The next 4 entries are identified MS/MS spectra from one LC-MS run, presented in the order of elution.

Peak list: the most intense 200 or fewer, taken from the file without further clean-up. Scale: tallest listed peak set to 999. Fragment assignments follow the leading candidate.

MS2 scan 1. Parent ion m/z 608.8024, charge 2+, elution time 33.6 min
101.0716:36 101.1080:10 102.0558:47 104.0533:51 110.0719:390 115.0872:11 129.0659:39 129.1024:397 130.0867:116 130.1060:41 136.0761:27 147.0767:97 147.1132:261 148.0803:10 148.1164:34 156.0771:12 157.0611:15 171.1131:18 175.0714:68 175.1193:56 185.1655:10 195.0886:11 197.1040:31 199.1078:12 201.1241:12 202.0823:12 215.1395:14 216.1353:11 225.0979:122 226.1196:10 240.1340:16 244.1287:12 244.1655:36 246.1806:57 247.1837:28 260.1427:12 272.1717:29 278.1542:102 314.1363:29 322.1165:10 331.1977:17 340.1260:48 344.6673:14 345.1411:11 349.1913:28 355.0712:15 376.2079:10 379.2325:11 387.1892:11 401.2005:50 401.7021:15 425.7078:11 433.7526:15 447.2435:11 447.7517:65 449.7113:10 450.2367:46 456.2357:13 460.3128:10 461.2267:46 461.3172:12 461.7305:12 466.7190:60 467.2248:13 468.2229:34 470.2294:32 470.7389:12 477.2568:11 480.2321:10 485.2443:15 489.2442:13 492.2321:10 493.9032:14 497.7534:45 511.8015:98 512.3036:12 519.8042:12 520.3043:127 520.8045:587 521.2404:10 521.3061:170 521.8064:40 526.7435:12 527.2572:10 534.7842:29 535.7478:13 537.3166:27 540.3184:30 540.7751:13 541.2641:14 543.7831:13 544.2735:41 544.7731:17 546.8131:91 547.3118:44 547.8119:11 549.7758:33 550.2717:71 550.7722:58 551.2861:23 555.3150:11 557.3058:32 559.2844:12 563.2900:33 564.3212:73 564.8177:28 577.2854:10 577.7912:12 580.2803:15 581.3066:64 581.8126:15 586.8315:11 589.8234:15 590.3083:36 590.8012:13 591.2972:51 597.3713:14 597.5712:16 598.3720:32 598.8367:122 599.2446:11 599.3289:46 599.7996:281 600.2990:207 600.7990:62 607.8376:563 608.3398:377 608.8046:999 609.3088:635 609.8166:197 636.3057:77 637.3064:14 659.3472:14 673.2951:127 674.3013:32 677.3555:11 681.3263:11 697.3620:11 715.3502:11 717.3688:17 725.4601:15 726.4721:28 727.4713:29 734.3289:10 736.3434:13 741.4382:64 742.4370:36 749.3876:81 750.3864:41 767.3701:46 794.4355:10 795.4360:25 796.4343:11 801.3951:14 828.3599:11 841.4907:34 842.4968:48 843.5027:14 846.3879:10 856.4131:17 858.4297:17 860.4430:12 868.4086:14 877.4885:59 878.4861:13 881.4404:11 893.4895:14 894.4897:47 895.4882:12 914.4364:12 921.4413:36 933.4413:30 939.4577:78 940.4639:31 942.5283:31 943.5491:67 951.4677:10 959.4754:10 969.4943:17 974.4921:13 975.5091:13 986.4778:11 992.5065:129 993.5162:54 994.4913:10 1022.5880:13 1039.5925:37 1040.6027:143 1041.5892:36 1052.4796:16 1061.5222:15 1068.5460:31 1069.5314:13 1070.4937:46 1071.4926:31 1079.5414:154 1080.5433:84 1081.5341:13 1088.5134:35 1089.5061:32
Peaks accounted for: 147.11: y1 +K; 278.15: y2 +M; 349.19: y3 +A; 450.24: y4 +T; 636.31: y6 +GE; 749.39: y7 +I; 877.49: y8 +K; 992.51: y9 +D; 1079.54: y10 +S; 225.10: b2 +HS; 340.13: b3 +D; 468.22: b4 +K; 581.31: b5 +I; 767.37: b7 +GE; 868.41: b8 +T; 939.46: b9 +A; 470.23: b9 2+; 1070.49: b10 +M; 535.75: b10 2+; 129.10: y1-H2O; 130.09: y1-NH3; 260.14: y2-H2O; 974.49: y9-H2O; 1061.52: y10-H2O; 322.12: b3-H2O; 563.29: b5-H2O; 425.71: b8-H2O 2+; 921.44: b9-H2O; 461.23: b9-H2O 2+; 1052.48: b10-H2O; 526.74: b10-H2O 2+; 197.10: a2; 599.80: prec-H2O 2+; 608.80: prec 2+; 101.11: immonium K; 102.06: immonium E; 104.05: immonium M; 110.07: immonium H; 130.11: y1-H2O 13C; 148.12: y1 13C; 461.73: b9-H2O 2+ 13C; 600.30: prec-H2O 2+ 13C; 600.80: prec-H2O 2+ 13C2; 609.31: prec 2+ 13C; 637.31: y6 13C; 750.39: y7 13C; 878.49: y8 13C; 940.46: b9 13C; 993.52: y9 13C; 1071.49: b10 13C; 1080.54: y10 13C
Match: HSDKIGETAMK
How sure: near certain
Other candidates: none

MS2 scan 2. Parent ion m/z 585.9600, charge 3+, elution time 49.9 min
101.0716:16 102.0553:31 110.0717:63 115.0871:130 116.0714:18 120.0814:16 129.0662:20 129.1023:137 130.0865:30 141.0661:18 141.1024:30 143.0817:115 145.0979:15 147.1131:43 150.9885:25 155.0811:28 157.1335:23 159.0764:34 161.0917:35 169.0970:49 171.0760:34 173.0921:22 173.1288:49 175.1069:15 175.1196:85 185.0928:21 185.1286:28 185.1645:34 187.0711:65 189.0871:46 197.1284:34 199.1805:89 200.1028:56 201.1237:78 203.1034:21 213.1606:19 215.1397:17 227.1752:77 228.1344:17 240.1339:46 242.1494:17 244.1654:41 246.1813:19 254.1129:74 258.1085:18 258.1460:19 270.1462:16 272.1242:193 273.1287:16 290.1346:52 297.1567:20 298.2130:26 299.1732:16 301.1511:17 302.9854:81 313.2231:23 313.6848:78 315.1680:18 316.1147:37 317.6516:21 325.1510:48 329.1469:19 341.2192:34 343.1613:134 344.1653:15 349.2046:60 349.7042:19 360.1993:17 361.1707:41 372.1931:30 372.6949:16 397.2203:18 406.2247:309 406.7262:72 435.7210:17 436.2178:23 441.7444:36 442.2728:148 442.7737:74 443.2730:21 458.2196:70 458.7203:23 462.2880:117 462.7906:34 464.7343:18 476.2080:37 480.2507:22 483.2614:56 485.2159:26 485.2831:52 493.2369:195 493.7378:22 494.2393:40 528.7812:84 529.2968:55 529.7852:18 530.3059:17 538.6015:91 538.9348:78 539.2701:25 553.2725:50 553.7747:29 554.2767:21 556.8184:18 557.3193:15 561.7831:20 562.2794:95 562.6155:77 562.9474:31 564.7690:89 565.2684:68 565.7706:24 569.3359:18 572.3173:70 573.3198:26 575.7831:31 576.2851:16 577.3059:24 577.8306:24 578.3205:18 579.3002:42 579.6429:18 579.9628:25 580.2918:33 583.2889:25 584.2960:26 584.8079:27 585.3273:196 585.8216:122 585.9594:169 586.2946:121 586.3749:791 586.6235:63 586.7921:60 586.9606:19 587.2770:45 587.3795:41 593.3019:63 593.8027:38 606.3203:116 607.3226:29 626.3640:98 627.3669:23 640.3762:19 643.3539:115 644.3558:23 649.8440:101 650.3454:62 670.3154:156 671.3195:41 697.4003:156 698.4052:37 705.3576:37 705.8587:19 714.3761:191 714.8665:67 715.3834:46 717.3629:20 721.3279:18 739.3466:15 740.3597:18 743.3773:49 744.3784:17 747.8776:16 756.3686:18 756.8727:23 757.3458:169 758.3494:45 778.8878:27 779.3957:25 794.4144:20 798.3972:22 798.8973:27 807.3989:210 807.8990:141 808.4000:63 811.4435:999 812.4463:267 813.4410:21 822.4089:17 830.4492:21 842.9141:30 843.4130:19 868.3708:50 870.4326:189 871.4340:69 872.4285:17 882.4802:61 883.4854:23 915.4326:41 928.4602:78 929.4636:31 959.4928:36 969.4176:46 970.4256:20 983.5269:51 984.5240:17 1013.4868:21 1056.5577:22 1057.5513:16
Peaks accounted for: 175.12: y1 +R; 436.22: y4 +SSS; 493.24: y5 +G; 606.32: y6 +L; 743.38: y7 +H; 372.19: y7 2+; 928.46: y9 +GQ; 464.73: y9 2+; 1056.56: y10 +K; 528.78: y10 2+; 593.30: y11 2+ +E; 649.84: y12 2+ +L; 778.89: y14 2+ +EE; 807.40: y15 2+ +G; 538.60: y15 3+; 842.91: y16 2+ +A; 562.28: y16 3+; 143.08: b2 +AA; 200.10: b3 +G; 329.15: b4 +E; 1013.49: b10; 575.78: b11 2+ +H; 476.21: y5-NH3; 584.30: y11-H2O 2+; 705.36: y13-H2O 2+; 798.40: y15-H2O 2+; 739.35: b15-NH3 2+; 115.09: a2; 301.15: a4; 585.96: prec 3+; 240.13: int. LGS-H2O; 258.11: int. AGE; 258.15: int. LGS; 297.16: int. EKG-H2O; 315.17: int. EKG; 316.11: int. GEE; 101.07: immonium Q; 102.06: immonium E; 110.07: immonium H; 372.69: y7 2+ 13C; 494.24: y5 13C; 538.93: y15 3+ 13C; 539.27: y15 3+ 13C2; 562.62: y16 3+ 13C; 562.95: y16 3+ 13C2; 576.29: b11 2+ 13C; 586.29: prec 3+ 13C; 586.62: prec 3+ 13C2; 586.96: prec 3+ 13C3; 593.80: y11 2+ 13C; 607.32: y6 13C; 650.35: y12 2+ 13C; 705.86: y13-H2O 2+ 13C; 744.38: y7 13C; 779.40: y14 2+ 13C; 798.90: y15-H2O 2+ 13C; 807.90: y15 2+ 13C; 808.40: y15 2+ 13C2; 843.41: y16 2+ 13C; 929.46: y9 13C
Match: AAGEELEKGQHLGSSSR
How sure: near certain
Other candidates: none

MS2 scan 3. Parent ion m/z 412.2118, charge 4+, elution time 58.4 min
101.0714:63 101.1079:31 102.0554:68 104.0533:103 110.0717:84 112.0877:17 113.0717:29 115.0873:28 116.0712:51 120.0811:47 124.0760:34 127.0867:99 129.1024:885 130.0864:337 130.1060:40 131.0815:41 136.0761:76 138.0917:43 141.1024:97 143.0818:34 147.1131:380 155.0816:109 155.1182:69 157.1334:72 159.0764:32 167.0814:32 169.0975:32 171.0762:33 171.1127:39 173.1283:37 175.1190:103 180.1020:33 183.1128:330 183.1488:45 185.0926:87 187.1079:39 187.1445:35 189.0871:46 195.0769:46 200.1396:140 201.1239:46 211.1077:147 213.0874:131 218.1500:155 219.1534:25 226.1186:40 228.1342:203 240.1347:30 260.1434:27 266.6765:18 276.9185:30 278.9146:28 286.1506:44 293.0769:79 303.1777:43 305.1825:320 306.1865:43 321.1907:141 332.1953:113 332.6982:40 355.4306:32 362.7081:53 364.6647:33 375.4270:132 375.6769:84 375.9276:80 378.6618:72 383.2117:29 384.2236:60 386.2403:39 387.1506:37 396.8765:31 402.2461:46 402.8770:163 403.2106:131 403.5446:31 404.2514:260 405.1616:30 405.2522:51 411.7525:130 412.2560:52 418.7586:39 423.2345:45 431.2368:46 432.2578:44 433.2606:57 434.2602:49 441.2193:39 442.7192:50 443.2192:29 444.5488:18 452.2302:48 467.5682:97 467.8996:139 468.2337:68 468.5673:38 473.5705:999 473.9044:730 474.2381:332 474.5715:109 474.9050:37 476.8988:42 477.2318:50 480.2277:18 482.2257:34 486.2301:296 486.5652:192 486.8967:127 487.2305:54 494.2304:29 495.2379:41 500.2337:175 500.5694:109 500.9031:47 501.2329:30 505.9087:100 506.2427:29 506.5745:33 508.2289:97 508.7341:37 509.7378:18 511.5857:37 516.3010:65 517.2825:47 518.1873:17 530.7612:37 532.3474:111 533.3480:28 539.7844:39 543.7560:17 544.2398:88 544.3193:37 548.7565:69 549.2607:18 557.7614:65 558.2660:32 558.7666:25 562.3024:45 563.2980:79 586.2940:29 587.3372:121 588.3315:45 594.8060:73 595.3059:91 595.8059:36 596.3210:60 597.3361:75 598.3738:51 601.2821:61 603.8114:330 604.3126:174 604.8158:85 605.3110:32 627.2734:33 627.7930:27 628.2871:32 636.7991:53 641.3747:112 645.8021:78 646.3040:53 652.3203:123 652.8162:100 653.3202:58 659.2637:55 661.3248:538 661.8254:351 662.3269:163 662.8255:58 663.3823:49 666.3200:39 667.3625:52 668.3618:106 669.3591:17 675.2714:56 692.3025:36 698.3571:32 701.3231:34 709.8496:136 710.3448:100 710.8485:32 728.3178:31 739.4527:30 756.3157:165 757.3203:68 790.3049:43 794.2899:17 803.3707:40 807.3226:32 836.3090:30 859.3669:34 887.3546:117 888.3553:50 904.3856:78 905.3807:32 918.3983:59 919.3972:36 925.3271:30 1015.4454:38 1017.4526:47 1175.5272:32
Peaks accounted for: 147.11: y1 +K; 218.15: y2 +A; 305.18: y3 +S; 404.25: y4 +V; 532.35: y5 +K; 266.68: y5 2+; 663.38: y6 +M; 332.20: y6 2+; 603.81: y10 2+; 402.88: y10 3+; 661.32: y11 2+ +D; 441.22: y11 3+; 709.85: y12 2+ +P; 473.57: y12 3+; 355.43: y12 4+; 511.59: y13 3+ +N; 228.13: b2 +IN; 476.90: b12 3+; 129.10: y1-H2O; 130.09: y1-NH3; 201.12: y2-NH3; 386.24: y4-H2O; 452.23: y8-H2O 2+; 594.81: y10-H2O 2+; 652.32: y11-H2O 2+; 211.11: b2-NH3; 200.14: a2; 131.08: int. SA-CO; 159.08: int. SA; 169.10: int. VS-H2O; 185.09: int. PD-CO; 187.11: int. VS; 213.09: int. PD; 260.14: int. MK; 286.15: int. ER; 544.24: int. EREE; 627.27: int. PDERE; 756.32: int. PDEREE; 101.11: immonium K; 102.06: immonium E; 104.05: immonium M; 112.09: immonium R-NH3; 130.11: y1-H2O 13C; 219.15: y2 13C; 306.19: y3 13C; 332.70: y6 2+ 13C; 403.21: y10 3+ 13C; 403.54: y10 3+ 13C2; 405.25: y4 13C; 473.90: y12 3+ 13C; 474.24: y12 3+ 13C2; 474.57: y12 3+ 13C3; 477.23: b12 3+ 13C; 533.35: y5 13C; 595.31: y10-H2O 2+ 13C; 595.81: y10-H2O 2+ 13C2; 604.31: y10 2+ 13C; 604.82: y10 2+ 13C2; 652.82: y11-H2O 2+ 13C; 653.32: y11-H2O 2+ 13C2; 661.83: y11 2+ 13C; 662.33: y11 2+ 13C2; 662.83: y11 2+ 13C3; 710.34: y12 2+ 13C; 710.85: y12 2+ 13C2; 757.32: int. PDEREE 13C
Match: INPDEREEMKVSAK
How sure: near certain
Other candidates: none

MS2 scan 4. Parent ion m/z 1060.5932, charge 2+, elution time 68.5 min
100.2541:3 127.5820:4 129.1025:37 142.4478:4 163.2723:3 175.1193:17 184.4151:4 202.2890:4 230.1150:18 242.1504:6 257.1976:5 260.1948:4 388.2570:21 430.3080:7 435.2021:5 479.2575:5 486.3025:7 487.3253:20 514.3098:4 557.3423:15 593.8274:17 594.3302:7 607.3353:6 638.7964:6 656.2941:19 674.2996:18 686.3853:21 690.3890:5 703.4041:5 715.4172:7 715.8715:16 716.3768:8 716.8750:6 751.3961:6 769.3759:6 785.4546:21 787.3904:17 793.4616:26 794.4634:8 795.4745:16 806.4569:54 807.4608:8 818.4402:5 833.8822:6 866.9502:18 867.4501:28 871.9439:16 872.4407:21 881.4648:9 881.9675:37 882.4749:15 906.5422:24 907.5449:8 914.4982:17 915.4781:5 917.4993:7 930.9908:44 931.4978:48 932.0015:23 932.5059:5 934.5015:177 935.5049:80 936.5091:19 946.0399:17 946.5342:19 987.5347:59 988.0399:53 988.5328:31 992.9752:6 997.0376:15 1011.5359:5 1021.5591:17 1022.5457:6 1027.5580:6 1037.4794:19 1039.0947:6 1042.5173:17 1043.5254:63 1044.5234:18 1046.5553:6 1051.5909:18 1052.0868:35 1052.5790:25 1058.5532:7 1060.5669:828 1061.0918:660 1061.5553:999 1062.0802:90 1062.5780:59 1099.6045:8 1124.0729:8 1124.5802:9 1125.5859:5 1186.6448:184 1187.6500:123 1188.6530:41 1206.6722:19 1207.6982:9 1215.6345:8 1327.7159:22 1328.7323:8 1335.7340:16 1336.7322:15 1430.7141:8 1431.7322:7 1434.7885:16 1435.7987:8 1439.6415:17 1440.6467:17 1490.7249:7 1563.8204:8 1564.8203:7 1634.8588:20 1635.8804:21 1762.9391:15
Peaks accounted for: 260.19: y2 +LK; 430.31: y4 +AV; 793.46: y7 +PEH; 906.54: y8 +L; 1021.56: y9 +D; 1206.67: y11 +GK; 1335.73: y12 +E; 1434.79: y13 +V; 1563.82: y14 +E; 1634.86: y15 +A; 1762.94: y16 +K; 946.04: y17 2+ +K; 230.12: b2 +TQ; 486.30: b4 +KK; 557.34: b5 +A; 686.39: b6 +E; 785.45: b7 +V; 914.50: b8 +E; 1099.60: b10 +GK; 1327.72: b12 +DL; 881.46: b16 2+; 930.99: b17 2+ +V; 987.53: b18 2+ +L; 129.10: y1-H2O; 872.44: b16-H2O 2+; 1051.59: prec-H2O 2+; 1052.09: prec-NH3 2+; 794.46: y7 13C; 907.54: y8 13C; 931.50: b17 2+ 13C; 932.00: b17 2+ 13C2; 932.51: b17 2+ 13C3; 946.53: y17 2+ 13C; 988.04: b18 2+ 13C; 988.53: b18 2+ 13C2; 1336.73: y12 13C; 1435.80: y13 13C; 1564.82: y14 13C
Match: TQKKAEVEGKDLPEHAVLK
How sure: near certain
Other candidates: none

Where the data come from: Sample from Homo sapiens. Conditions of this sample: strain: HCC1937; material: cells; extract: HLA class I bound peptides (immunoprecipitation); method: Q Exactive. Fragmentation | HCD.